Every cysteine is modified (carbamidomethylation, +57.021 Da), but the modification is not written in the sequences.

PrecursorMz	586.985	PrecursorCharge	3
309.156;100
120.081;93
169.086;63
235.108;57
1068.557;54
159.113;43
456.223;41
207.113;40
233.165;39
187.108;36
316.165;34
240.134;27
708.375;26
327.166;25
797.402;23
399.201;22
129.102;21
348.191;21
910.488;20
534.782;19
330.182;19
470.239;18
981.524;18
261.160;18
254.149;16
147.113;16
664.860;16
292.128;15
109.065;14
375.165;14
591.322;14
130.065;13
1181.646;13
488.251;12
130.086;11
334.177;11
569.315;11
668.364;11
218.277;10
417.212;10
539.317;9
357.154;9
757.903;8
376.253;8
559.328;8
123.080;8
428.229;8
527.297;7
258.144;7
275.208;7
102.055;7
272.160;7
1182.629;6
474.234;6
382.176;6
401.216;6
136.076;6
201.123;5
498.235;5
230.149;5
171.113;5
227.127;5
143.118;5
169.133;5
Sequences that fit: unknown
Observed mass: 1757.933 Da

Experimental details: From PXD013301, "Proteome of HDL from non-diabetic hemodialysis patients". Organism: Homo sapiens. Sample details: material: HDL from plasma; clinical group: hemodialysis, non-diabetic. Digest: trypsin. MS instrument: Q Exactive.